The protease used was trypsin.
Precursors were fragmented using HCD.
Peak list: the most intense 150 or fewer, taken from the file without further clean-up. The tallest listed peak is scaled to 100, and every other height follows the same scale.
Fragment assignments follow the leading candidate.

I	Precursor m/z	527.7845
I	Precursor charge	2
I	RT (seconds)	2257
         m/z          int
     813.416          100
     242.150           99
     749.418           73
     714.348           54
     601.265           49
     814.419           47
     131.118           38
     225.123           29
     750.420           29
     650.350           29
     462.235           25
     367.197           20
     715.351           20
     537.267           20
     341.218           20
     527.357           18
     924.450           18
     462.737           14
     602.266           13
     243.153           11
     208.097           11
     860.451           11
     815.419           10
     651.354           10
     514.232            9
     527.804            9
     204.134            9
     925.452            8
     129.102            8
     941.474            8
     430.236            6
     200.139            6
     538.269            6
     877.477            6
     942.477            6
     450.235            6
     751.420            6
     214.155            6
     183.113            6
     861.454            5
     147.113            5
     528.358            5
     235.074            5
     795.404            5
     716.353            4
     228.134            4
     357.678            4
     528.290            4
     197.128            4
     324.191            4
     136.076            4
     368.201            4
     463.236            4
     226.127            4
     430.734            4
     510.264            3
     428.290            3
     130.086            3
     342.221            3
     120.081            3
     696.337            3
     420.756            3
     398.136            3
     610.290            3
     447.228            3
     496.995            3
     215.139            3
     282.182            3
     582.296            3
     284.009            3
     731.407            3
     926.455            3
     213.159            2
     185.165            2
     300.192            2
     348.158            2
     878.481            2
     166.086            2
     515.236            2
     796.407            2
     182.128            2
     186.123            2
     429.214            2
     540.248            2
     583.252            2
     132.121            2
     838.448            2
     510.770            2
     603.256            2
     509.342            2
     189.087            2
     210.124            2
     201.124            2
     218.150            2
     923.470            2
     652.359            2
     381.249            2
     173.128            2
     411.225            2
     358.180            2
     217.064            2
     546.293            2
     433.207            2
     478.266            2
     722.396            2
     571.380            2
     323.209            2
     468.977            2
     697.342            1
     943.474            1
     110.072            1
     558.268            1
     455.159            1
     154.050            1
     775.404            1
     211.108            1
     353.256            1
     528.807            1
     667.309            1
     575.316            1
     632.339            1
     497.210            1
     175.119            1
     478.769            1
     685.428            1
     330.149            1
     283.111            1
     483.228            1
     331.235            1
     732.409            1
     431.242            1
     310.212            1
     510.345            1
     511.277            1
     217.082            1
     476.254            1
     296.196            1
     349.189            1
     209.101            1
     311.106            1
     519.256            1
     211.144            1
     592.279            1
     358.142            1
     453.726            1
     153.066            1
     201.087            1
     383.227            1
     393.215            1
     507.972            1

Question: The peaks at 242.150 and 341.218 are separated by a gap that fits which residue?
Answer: A difference of 99.068 is observed; it matches valine (V), residue mass 99.068.

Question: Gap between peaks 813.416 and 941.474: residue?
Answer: The gap comes to 128.058. The residue that fits is glutamine (Q), residue mass 128.059.

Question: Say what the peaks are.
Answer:
y1-H2O: 129.102
y1-NH3: 130.086
imm Y: 136.076
y1: 147.113
LS-CO internal: 173.128
LS-H2O internal: 183.113
VL-CO internal: 185.165
y2-H2O: 186.123
QV-CO internal: 200.139
LS internal: 201.124
y2: 204.134
VL internal: 213.159
a2: 214.155
SM[+15.9949]-H2O internal: 217.064
b2-NH3: 225.123
b2-NH3 isotope: 226.127
QV internal: 228.134
SM[+15.9949] internal: 235.074
b2: 242.150
b2 isotope: 243.153
VLS-H2O internal: 282.182
M[+15.9949]Y-CO internal: 283.111
VLS internal: 300.192
M[+15.9949]Y internal: 311.106
b3-H2O: 323.209
b3-NH3: 324.191
LSM[+15.9949]-H2O internal: 330.149
b3: 341.218
b3 isotope: 342.221
LSM[+15.9949] internal: 348.158
y3-H2O: 349.189
y6 2+: 357.678
y6 2+ isotope: 358.180
y3: 367.197
y3 isotope: 368.201
SM[+15.9949]Y internal: 398.136
VLSM[+15.9949] internal: 447.228
y4-CH4SO: 450.235
SM[+15.9949]YG internal: 455.159
y8-H2O 2+: 462.235
y8-H2O 2+ isotope: 462.737
y8-H2O 2+ 2nd isotope: 463.236
y4-NH3: 497.210
y4: 514.232
y4 isotope: 515.236
y5-CH4SO: 537.267
y5-CH4SO isotope: 538.269
y5-H2O: 583.252
y5: 601.265
y5 isotope: 602.266
y6-CH4SO: 650.350
y6-CH4SO isotope: 651.354
y6-CH4SO 2nd isotope: 652.359
y6-H2O: 696.337
y6-H2O isotope: 697.342
y6: 714.348
y6 isotope: 715.351
y6 2nd isotope: 716.353
y7-CH4SO: 749.418
y7-CH4SO isotope: 750.420
y7-CH4SO 2nd isotope: 751.420
y7-H2O: 795.404
y7-H2O isotope: 796.407
y7: 813.416
y7 isotope: 814.419
y7 2nd isotope: 815.419
y8-CH4SO: 877.477
y8-CH4SO isotope: 878.481
y8-H2O: 923.470
y8-NH3: 924.450
y8-NH3 isotope: 925.452
y8-NH3 2nd isotope: 926.455
y8: 941.474
y8 isotope: 942.477
y8 2nd isotope: 943.474

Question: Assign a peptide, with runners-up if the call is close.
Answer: IQVLSM[+15.9949]YGK, secure

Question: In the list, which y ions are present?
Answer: y1, y2, y3, y4, y5, y6, y7 and y8.

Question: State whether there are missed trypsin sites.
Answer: No missed cleavages.

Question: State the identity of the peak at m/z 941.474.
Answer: m/z 941.474, ion y8, the last 8 residues (QVLSMYGK), charge 1+.